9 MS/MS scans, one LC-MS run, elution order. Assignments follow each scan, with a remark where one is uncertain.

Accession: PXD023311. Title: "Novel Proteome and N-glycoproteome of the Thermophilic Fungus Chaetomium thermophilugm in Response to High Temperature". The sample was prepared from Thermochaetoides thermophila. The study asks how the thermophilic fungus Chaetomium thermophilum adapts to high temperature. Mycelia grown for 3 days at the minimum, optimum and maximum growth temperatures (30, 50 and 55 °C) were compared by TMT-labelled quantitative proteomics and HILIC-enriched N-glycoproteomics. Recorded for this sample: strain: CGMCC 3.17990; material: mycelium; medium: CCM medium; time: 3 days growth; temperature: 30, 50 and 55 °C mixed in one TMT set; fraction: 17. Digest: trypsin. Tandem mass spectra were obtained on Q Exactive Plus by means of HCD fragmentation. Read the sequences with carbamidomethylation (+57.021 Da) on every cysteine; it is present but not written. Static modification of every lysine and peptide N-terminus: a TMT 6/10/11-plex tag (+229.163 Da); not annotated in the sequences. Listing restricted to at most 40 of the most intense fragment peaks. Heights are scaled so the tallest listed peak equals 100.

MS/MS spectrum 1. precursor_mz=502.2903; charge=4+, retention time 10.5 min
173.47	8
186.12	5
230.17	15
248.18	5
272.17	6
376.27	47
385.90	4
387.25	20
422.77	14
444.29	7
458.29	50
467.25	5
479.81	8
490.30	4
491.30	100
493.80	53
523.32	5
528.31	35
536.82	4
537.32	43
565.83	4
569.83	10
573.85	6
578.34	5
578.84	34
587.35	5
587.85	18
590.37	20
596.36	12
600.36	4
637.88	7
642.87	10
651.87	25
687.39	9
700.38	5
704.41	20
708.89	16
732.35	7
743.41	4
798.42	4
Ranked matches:
#1 KADAAASTQNVDK: secure
Mass error: -4.6 ppm
Bonds covered: 10 of 12
Peak identities: 376.27 is y1, 491.30 is y2, 590.37 is y3, 704.41 is y4, 387.25 is b3 2+, 422.77 is b4 2+, 458.29 is b5 2+, 493.80 is b6 2+, 537.32 is b7 2+, 587.85 is b8 2+, 651.87 is b9 2+, 708.89 is b10 2+, 687.39 is y4-NH3, 528.31 is b7-H2O 2+, 578.84 is b8-H2O 2+, 642.87 is b9-H2O 2+, 700.38 is b10-NH3 2+, 230.17 is tag ion

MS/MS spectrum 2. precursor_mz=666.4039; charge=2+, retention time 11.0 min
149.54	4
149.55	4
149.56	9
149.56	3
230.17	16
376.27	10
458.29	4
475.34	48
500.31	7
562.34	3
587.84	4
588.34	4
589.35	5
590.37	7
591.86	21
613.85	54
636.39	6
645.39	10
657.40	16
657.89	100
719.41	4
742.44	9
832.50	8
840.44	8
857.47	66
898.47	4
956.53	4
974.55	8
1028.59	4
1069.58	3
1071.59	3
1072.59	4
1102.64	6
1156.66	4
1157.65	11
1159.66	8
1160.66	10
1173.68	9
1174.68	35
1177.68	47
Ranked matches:
#1 NRIEDVK: secure
Mass error: -3.1 ppm
Bonds covered: 5 of 6
Peak identities: 376.27 is y1, 475.34 is y2, 590.37 is y3, 719.41 is y4, 832.50 is y5, 500.31 is b2, 742.44 is b4, 857.47 is b5, 956.53 is b6, 840.44 is b5-NH3, 657.40 is precursor-H2O 2+, 657.89 is precursor-NH3 2+, 230.17 is tag ion

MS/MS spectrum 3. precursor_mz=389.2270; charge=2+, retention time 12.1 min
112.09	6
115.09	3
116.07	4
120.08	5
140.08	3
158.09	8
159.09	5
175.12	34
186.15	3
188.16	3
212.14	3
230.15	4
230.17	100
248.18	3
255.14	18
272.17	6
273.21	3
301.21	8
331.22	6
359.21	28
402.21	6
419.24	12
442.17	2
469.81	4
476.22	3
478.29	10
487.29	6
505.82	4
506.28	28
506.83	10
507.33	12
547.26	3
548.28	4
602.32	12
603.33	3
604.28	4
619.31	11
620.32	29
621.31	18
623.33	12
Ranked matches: no reliable match

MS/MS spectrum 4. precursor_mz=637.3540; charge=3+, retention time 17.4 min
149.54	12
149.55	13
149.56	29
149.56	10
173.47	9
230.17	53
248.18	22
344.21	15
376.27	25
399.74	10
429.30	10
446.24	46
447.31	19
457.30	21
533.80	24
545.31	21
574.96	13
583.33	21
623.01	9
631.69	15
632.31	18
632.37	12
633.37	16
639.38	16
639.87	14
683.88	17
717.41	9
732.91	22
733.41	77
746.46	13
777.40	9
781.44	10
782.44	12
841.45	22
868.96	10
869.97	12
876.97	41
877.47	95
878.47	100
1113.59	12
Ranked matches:
#1 TDVPRPSQYNFK: favoured
Peak identities: 376.27 is y1, 732.91 is y10 2+, 446.24 is b2, 545.31 is b3, 399.74 is b5 2+, 781.44 is b5-NH3, 230.17 is tag ion

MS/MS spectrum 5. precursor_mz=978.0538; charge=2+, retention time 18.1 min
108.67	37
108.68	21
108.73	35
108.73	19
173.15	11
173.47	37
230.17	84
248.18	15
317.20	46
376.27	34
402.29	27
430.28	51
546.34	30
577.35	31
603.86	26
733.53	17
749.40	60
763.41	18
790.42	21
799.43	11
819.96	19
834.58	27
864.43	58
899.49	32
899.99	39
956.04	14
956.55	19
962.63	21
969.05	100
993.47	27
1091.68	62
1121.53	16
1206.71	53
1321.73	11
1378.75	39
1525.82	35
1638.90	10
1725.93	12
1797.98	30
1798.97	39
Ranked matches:
#1 SIFGDDEQTKK: secure
Mass error: -2.5 ppm
Bonds covered: 10 of 10
Peak identities: 376.27 is y1, 733.53 is y2, 834.58 is y3, 962.63 is y4, 1091.68 is y5, 546.34 is y5 2+, 1206.71 is y6, 603.86 is y6 2+, 1321.73 is y7, 1378.75 is y8, 1525.82 is y9, 763.41 is y9 2+, 1638.90 is y10, 819.96 is y10 2+, 317.20 is b1, 430.28 is b2, 577.35 is b3, 749.40 is b5, 864.43 is b6, 993.47 is b7, 1121.53 is b8, 790.42 is b10 2+, 402.29 is a2, 969.05 is precursor-H2O 2+, 230.17 is tag ion

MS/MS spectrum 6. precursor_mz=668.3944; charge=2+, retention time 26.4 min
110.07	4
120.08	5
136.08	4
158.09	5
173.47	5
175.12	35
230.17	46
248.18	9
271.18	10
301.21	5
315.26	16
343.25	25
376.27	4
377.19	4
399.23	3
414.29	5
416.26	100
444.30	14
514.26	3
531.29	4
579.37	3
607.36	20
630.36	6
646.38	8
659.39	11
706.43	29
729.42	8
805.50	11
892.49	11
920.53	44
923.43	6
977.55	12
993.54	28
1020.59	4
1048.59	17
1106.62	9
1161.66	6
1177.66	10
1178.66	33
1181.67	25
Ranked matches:
#1 LTYVVDGALR: secure
Mass error: -1.4 ppm
Bonds covered: 9 of 9
Peak identities: 175.12 is y1, 416.26 is y4, 531.29 is y5, 630.36 is y6, 729.42 is y7, 892.49 is y8, 993.54 is y9, 343.25 is b1, 444.30 is b2, 607.36 is b3, 706.43 is b4, 805.50 is b5, 920.53 is b6, 977.55 is b7, 1048.59 is b8, 1161.66 is b9, 158.09 is y1-NH3, 271.18 is y2-NH3, 399.23 is y4-NH3, 514.26 is y5-NH3, 315.26 is a1, 579.37 is a3, 1020.59 is a8, 659.39 is precursor-H2O 2+, 136.08 is Imm-Y, 230.17 is tag ion

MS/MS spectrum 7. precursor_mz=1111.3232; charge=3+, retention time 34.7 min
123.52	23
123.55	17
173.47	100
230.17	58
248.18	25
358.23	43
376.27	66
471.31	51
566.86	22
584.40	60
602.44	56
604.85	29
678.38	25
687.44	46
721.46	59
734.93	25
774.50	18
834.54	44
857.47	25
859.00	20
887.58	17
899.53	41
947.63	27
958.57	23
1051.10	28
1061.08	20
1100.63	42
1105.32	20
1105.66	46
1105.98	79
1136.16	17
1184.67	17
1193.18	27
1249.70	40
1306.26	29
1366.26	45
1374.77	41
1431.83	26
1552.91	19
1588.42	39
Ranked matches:
#1 QIIHLINAVGEVVNNDKEIGDLLK: secure
Mass error: -0.2 ppm
Bonds covered: 15 of 23
Peak identities: 376.27 is y1, 602.44 is y3, 774.50 is y5, 887.58 is y6, 687.44 is y8 2+, 859.00 is y11 2+, 1051.10 is y15 2+, 1100.63 is y16 2+, 1136.16 is y17 2+, 1193.18 is y18 2+, 1249.70 is y19 2+, 1306.26 is y20 2+, 1374.77 is y21 2+, 358.23 is b1, 471.31 is b2, 584.40 is b3, 721.46 is b4, 834.54 is b5, 947.63 is b6, 566.86 is b8 2+, 899.53 is y12-H2O 2+, 1184.67 is y18-NH3 2+, 1366.26 is y21-NH3 2+, 1105.32 is precursor-H2O 3+, 1105.66 is precursor-NH3 3+, 230.17 is tag ion

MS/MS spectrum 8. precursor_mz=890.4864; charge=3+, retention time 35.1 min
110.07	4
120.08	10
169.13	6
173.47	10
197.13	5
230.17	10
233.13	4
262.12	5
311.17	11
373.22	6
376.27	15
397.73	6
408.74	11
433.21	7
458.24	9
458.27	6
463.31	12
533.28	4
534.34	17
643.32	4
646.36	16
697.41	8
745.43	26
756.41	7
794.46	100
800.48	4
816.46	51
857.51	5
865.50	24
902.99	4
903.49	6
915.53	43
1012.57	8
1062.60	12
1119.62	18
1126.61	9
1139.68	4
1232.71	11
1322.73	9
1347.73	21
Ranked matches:
#1 ESSLVAVFGIDPVNFAPYASK: secure
Mass error: -5.4 ppm
Bonds covered: 17 of 20
Peak identities: 376.27 is y1, 463.31 is y2, 534.34 is y3, 697.41 is y4, 794.46 is y5, 397.73 is y5 2+, 865.50 is y6, 1012.57 is y7, 1126.61 is y8, 1322.73 is y10, 533.28 is b3, 646.36 is b4, 745.43 is b5, 816.46 is b6, 915.53 is b7, 1062.60 is b8, 1119.62 is b9, 1232.71 is b10, 1347.73 is b11, 169.13 is internal PV-CO, 197.13 is internal PV, 262.12 is internal NF, 311.17 is internal PVN, 433.21 is internal FGID, 458.24 is internal PVNF, 120.08 is Imm-F, 230.17 is tag ion

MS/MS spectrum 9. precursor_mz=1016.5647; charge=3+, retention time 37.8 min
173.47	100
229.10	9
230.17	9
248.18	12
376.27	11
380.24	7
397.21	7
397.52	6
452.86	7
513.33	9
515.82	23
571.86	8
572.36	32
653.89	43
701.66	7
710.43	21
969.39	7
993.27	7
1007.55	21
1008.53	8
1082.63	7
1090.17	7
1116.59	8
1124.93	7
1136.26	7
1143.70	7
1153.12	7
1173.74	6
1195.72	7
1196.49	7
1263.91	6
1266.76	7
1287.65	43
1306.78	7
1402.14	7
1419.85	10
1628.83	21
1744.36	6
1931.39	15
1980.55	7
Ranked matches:
#1 KGDTVAIYLPMIPEAVVALMACAR: probable
Mass error: -2.1 ppm
Bonds covered: 6 of 23
Peak identities: 1287.65 is y12, 1628.83 is y15, 380.24 is b3 2+, 515.82 is b6 2+, 1143.70 is b7, 572.36 is b7 2+, 1306.78 is b8, 653.89 is b8 2+, 1419.85 is b9, 710.43 is b9 2+, 397.21 is internal PEAV, 230.17 is tag ion